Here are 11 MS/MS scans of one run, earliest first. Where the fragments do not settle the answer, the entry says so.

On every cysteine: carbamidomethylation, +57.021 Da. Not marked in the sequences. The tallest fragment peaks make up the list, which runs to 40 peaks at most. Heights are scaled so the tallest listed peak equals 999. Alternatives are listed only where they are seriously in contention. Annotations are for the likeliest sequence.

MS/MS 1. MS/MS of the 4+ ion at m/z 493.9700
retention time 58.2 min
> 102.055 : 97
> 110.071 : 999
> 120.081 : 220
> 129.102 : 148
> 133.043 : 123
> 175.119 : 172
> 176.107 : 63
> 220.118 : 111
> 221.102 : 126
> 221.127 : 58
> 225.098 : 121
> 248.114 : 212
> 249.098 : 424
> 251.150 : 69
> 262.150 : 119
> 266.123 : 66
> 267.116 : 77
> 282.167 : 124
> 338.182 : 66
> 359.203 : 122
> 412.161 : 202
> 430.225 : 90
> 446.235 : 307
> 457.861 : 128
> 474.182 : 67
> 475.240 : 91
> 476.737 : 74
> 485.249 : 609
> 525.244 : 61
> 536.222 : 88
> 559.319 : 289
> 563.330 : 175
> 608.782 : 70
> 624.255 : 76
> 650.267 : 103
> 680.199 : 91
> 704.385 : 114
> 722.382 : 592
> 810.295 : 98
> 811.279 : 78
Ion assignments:
* 175.119 = y1 +R
* 262.150 = y2 +S
* 536.222 = y4 +CN
* 650.267 = y5 +N
* 810.295 = y6 +C
* 474.182 = y7(2+) +H
* 225.098 = b2 +HS
* 338.182 = b3 +L
* 475.240 = b4 +H
* 110.071 = imm. H
* 133.043 = imm. C(cam)
Possible sequences:
* HSLHLHSVN[Deamidated]HCNCNSR	highly likely
PTMs: deamidation on N9; Calculated monoisotopic mass: 1971.8540 Da; Precursor error: -1.6 ppm

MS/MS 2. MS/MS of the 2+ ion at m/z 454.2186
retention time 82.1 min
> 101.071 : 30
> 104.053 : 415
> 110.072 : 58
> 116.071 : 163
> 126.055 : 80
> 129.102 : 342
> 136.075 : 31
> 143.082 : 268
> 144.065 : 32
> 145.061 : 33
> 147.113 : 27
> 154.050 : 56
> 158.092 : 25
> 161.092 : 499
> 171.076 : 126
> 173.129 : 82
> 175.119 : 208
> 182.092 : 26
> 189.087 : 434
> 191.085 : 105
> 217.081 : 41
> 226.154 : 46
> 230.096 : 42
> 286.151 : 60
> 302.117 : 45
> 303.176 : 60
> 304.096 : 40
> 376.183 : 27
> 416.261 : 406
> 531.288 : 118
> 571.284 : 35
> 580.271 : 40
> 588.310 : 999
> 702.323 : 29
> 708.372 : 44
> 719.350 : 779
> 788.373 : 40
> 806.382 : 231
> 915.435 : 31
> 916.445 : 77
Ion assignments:
* 175.119 = y1 +R
* 303.176 = y2 +Q
* 416.261 = y3 +L
* 531.288 = y4 +D
* 588.310 = y5 +G
* 719.350 = y6 +M
* 806.382 = y7 +S
* 189.087 = b2 +TS
* 158.092 = y1-17
* 286.151 = y2-17
* 571.284 = y5-17
* 702.323 = y6-17
* 788.373 = y7-18
* 171.076 = b2-18
* 302.117 = b3-18
* 161.092 = a2
* 304.096 = int(MGD)
* 101.071 = imm. Q
* 104.053 = imm. M
Possible sequences:
* TSMGDLQR	almost certain
PTMs: none; Calculated monoisotopic mass: 906.4229 Da; Precursor error: -0.3 ppm

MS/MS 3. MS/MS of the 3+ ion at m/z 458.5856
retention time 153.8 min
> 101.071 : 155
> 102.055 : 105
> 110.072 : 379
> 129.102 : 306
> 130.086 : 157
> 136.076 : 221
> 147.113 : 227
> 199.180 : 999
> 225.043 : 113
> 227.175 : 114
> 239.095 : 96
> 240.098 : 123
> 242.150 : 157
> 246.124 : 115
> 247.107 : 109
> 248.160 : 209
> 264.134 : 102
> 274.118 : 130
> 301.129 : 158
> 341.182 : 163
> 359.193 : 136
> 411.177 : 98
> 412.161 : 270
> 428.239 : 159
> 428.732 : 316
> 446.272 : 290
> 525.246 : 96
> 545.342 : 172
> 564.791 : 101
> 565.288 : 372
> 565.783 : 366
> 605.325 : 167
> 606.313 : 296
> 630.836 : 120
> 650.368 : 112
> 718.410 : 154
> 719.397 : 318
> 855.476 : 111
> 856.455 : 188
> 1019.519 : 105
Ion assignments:
* 147.113 = y1 +K
* 248.160 = y2 +T
* 606.313 = y5 +TQQ[Deamidated]
* 719.397 = y6 +L
* 856.455 = y7 +H
* 428.732 = y7(2+)
* 1019.519 = y8 +Y
* 630.836 = y10(2+) +IQ
* 227.175 = b2 +LI
* 129.102 = y1-18
* 130.086 = y1-17
* 359.193 = y3-18
* 565.288 = y9-18(2+)
* 565.783 = y9-17(2+)
* 605.325 = b10-18(2+)
* 199.180 = a2
* 242.150 = int(IQ)
* 301.129 = int(YH)
* 101.071 = imm. Q
* 110.072 = imm. H
* 136.076 = imm. Y
Possible sequences:
* LIQYHLTQQ[Deamidated]TK	about even
* LIQYHLTQ[Deamidated]QTK	about even
The fragments leave the site open.

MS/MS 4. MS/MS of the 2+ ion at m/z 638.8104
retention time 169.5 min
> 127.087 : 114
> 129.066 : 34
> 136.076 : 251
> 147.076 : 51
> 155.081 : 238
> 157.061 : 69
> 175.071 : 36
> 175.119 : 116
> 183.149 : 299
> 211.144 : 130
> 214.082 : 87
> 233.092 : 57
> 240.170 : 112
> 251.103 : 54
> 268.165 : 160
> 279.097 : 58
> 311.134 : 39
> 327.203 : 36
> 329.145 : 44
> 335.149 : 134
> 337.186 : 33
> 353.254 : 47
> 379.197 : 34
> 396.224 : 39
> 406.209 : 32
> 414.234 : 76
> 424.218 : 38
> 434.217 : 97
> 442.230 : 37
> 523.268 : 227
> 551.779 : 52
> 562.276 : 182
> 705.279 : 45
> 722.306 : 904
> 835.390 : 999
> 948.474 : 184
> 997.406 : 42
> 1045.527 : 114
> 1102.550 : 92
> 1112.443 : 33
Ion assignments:
* 175.119 = y1 +R
* 335.149 = y2 +C
* 434.217 = y3 +V
* 562.276 = y4 +Q
* 722.306 = y5 +C
* 835.390 = y6 +L
* 948.474 = y7 +I
* 1045.527 = y8 +P
* 523.268 = y8(2+)
* 1102.550 = y9 +G
* 551.779 = y9(2+)
* 175.071 = b2 +SS
* 329.145 = b4 +GP
* 442.230 = b5 +I
* 705.279 = y5-17
* 157.061 = b2-18
* 214.082 = b3-18
* 311.134 = b4-18
* 424.218 = b5-18
* 147.076 = a2
* 414.234 = a5
* 127.087 = int(GP-28)
* 155.081 = int(GP)
* 183.149 = int(PI-28)
* 211.144 = int(PI)
* 268.165 = int(GPI)
Possible sequences:
* SSGPILCQVCR	almost certain
PTMs: only the fixed ones; Calculated monoisotopic mass: 1275.6064 Da; Precursor error: -0.1 ppm

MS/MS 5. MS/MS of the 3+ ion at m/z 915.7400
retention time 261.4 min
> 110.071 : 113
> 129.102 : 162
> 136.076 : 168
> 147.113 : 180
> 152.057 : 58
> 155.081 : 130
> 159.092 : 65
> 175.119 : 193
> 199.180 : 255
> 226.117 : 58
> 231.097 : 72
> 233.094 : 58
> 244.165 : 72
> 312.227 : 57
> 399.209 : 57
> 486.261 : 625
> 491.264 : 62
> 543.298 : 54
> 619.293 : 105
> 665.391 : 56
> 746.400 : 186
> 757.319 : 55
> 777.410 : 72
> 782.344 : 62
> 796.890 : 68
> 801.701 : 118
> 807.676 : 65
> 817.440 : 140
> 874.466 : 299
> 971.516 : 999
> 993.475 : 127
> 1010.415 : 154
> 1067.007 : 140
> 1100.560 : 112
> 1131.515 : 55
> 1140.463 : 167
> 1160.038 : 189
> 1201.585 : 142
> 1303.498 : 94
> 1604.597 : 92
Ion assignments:
* 147.113 = y1 +K
* 244.165 = y5(2+)
* 746.400 = y8 +GSD
* 817.440 = y9 +A
* 874.466 = y10 +G
* 971.516 = y11 +P
* 486.261 = y11(2+)
* 1100.560 = y12 +E
* 129.102 = y1-18
* 155.081 = int(PG)
* 226.117 = int(PGA)
* 231.097 = int(TE)
* 136.076 = imm. Y
Possible sequences:
* [Carbamyl]-MTEEPLM[Oxidation]CAYCVTEPGAGSDVAGIK	about even
* [Carbamyl]-M[Oxidation]TEEPLMCAYCVTEPGAGSDVAGIK	less likely
The fragments leave the site open.

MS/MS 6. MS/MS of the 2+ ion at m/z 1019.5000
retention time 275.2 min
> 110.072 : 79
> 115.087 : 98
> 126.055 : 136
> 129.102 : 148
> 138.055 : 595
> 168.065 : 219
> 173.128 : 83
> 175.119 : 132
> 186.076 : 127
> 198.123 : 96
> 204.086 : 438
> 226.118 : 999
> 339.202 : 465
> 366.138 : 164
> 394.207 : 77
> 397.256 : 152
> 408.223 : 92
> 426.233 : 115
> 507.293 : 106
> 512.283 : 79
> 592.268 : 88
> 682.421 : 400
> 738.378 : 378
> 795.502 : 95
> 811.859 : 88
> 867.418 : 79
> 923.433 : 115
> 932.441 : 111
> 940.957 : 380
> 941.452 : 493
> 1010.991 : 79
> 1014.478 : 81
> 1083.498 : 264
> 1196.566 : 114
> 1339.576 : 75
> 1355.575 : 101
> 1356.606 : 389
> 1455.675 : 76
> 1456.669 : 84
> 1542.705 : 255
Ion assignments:
* 397.256 = y3 +HIK
* 512.283 = y4 +D
* 738.378 = y6 +PE
* 867.418 = y7 +E
* 1083.498 = y9 +SE
* 1196.566 = y10 +L
* 1356.606 = y11 +C
* 1455.675 = y12 +V
* 1542.705 = y13 +S
* 940.957 = y16(2+) +PQL
* 1339.576 = y11-17
* 932.441 = y16-17(2+)
* 129.102 = a2
* 339.202 = int(PQL)
* 426.233 = int(PQLS)
* 592.268 = int(PEDHI)
* 110.072 = imm. H
* 941.452 = y16(2+) iso1
* 1456.669 = y12 iso1
Possible sequences:
* GVPQLSVCLSEEPEDHIK picked at isotope +1	highly likely
PTMs: only the fixed ones; Calculated monoisotopic mass: 2035.9885 Da

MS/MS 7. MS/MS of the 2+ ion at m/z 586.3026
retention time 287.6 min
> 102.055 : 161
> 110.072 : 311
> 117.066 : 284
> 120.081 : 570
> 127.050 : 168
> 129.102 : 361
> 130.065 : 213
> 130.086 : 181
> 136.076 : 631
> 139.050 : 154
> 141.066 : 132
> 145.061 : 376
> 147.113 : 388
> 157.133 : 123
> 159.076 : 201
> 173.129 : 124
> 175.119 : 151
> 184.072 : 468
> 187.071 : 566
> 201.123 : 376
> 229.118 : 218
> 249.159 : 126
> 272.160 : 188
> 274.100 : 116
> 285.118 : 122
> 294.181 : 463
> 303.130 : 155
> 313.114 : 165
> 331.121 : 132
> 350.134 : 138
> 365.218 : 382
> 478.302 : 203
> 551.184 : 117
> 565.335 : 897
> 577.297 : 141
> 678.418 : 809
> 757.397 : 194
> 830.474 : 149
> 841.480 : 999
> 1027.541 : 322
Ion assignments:
* 147.113 = y1 +K
* 294.181 = y2 +F
* 365.218 = y3 +A
* 478.302 = y4 +L
* 565.335 = y5 +S
* 678.418 = y6 +L
* 841.480 = y7 +Y
* 1027.541 = y9 +GE
* 145.061 = b2 +GS
* 331.121 = b4 +GE
* 129.102 = y1-18
* 130.086 = y1-17
* 127.050 = b2-18
* 184.072 = b3-18
* 313.114 = b4-18
* 117.066 = a2
* 303.130 = a4
* 577.297 = precursor-18(2+)
* 159.076 = int(GE-28)
* 173.129 = int(LS-28)
* 187.071 = int(GE)
* 201.123 = int(LS)
* 272.160 = int(SLA)
* 350.134 = int(GEY)
* 102.055 = imm. E
* 120.081 = imm. F
* 136.076 = imm. Y
Possible sequences:
* GSGEYLSLAFK	almost certain
PTMs: none; Calculated monoisotopic mass: 1170.5921 Da; Precursor error: -1.2 ppm

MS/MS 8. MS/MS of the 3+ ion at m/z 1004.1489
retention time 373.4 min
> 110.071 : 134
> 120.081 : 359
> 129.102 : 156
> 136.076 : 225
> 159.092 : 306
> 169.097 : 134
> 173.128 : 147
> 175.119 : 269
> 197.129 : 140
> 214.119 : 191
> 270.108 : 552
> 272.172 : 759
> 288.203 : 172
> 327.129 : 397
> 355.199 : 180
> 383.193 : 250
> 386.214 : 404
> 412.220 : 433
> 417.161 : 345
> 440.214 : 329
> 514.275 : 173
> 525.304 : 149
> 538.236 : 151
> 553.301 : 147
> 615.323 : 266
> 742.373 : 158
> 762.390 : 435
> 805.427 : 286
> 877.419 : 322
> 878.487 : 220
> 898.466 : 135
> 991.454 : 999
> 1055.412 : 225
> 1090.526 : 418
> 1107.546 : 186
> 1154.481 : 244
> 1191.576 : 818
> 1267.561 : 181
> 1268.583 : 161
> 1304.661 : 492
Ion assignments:
* 175.119 = y1 +R
* 272.172 = y2 +P
* 386.214 = y3 +N
* 514.275 = y4 +Q
* 615.323 = y5 +T
* 762.390 = y6 +F
* 877.419 = y7 +D
* 991.454 = y8 +N
* 1090.526 = y9 +V
* 1191.576 = y10 +T
* 1304.661 = y11 +I
* 538.236 = b4
* 1055.412 = b8
* 1154.481 = b9 +V
* 1267.561 = b10 +I
* 197.129 = b2-64
* 214.119 = int(VN)
* 270.108 = int(GPD)
* 327.129 = int(GPDG)
* 383.193 = int(IGPD)
* 120.081 = imm. F
* 136.076 = imm. Y
Possible sequences:
* M[Oxidation]LNYMEQEVIGPDGIITVNDFTQNPR	highly likely
* MLNYM[Oxidation]EQEVIGPDGIITVNDFTQNPR	less likely
The fragments leave the site open.
PTMs: oxidation on M1; Calculated monoisotopic mass: 3009.4212 Da; Precursor error: +1.2 ppm

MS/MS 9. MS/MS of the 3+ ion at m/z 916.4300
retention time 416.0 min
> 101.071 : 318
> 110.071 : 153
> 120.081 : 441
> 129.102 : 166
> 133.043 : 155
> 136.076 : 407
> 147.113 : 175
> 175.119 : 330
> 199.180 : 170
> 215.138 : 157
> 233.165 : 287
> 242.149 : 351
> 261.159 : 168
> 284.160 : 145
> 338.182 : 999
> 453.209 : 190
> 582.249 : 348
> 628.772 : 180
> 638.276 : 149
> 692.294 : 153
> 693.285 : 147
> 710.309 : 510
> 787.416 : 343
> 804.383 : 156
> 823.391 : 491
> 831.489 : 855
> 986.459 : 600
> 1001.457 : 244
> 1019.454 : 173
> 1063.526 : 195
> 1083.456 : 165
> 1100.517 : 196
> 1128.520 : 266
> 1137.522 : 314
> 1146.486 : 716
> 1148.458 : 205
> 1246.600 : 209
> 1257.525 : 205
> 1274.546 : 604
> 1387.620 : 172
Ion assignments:
* 175.119 = y1 +R
* 338.182 = y2 +Y
* 453.209 = y3 +D
* 582.249 = y4 +E
* 710.309 = y5 +Q
* 823.391 = y6 +L
* 986.459 = y7 +Y
* 1146.486 = y8 +C
* 1274.546 = y9 +Q
* 1387.620 = y10 +L
* 261.159 = b2 +FL
* 804.383 = b7
* 1019.454 = b9 +QS
* 1246.600 = b11 +VQ
* 692.294 = y5-18
* 693.285 = y5-17
* 1257.525 = y9-17
* 628.772 = y9-18(2+)
* 1001.457 = b9-18
* 1100.517 = b10-18
* 233.165 = a2
* 242.149 = int(QL)
* 101.071 = imm. Q
* 120.081 = imm. F
* 133.043 = imm. C(cam)
* 136.076 = imm. Y
Possible sequences:
* FLGLDEEQSVQLLQCYLQEDYR picked at isotope +1	about even
* FLGLDEEQSVQ[Deamidated]LLQCYLQEDYR	about even
The extra dalton could be deamidation or an isotope peak.

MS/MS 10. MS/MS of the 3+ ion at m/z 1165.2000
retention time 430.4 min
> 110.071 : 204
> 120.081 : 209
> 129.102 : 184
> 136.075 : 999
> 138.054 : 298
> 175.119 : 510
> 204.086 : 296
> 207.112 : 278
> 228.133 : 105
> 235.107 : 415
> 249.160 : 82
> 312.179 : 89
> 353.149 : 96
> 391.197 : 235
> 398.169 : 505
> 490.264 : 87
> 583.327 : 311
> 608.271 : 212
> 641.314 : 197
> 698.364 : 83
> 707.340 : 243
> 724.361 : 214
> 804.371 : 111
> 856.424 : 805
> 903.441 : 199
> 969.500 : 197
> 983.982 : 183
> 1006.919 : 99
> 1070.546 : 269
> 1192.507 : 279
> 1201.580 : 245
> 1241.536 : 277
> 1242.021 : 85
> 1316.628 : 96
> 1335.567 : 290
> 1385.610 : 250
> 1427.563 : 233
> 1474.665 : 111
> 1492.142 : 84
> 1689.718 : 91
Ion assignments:
* 175.119 = y1 +R
* 312.179 = y2 +H
* 583.327 = y5 +SAL
* 698.364 = y6 +D
* 856.424 = y8 +GT
* 969.500 = y9 +I
* 1070.546 = y10 +T
* 1201.580 = y11 +M
* 1316.628 = y12 +D
* 1192.507 = y22(2+)
* 1242.021 = y23(2+) +V
* 1385.610 = y26(2+) +VGM
* 1492.142 = y28(2+) +NV
* 235.107 = b2 +YA
* 398.169 = b3 +Y
* 724.361 = b6 +LNV
* 391.197 = y7-18(2+)
* 608.271 = b5-17
* 707.340 = b6-17
* 207.112 = a2
* 228.133 = int(LN)
* 490.264 = int(YLNV)
* 110.071 = imm. H
* 120.081 = imm. F
* 136.075 = imm. Y
Possible sequences:
* YAYLNVVGMVGSIDN[Deamidated]DFCGTDMTIGTDSALHR	about even
* YAYLNVVGMVGSIDNDFCGTDMTIGTDSALHR picked at isotope +1	less likely
The extra dalton could be deamidation or an isotope peak.

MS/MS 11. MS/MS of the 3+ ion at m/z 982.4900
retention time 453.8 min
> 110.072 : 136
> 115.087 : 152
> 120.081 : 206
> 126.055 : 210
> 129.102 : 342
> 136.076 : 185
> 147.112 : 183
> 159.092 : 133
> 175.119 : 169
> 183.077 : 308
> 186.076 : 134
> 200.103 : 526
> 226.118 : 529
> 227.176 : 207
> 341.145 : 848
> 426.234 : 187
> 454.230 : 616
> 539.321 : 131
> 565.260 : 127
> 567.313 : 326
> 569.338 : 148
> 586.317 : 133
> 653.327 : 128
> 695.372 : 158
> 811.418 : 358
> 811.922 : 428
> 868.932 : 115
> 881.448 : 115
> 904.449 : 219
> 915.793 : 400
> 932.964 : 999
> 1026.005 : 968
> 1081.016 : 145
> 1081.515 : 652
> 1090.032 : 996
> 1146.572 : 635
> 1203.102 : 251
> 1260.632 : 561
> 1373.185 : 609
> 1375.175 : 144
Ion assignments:
* 175.119 = y1 +R
* 569.338 = y5
* 811.418 = y14(2+)
* 868.932 = y15(2+) +D
* 904.449 = y16(2+) +A
* 932.964 = y17(2+) +G
* 1026.005 = y18(2+) +W
* 1090.032 = y19(2+) +Q
* 1146.572 = y20(2+) +I
* 1203.102 = y21(2+) +L
* 1260.632 = y22(2+) +D
* 1373.185 = y24(2+) +PQ
* 915.793 = y24(3+)
* 200.103 = b2 +AQ
* 653.327 = b6
* 1081.016 = y19-18(2+)
* 1081.515 = y19-17(2+)
* 183.077 = b2-17
* 226.118 = int(QP)
* 227.176 = int(LI)
* 341.145 = int(PQD)
* 454.230 = int(PQDL)
* 567.313 = int(PQDLI)
* 695.372 = int(PQDLIQ)
* 120.081 = imm. F
* 136.076 = imm. Y
* 159.092 = imm. W
* 811.922 = y14(2+) iso1
Possible sequences:
* AQPQDLIQWGADYFEALSRGETPPVR picked at isotope +1	highly likely
PTMs: none; Calculated monoisotopic mass: 2943.4515 Da

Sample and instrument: The sample was obtained from Homo sapiens. Sample details: material: ejaculated spermatozoa. Digestion of the proteins employed trypsin. Fragmentation was done with HCD.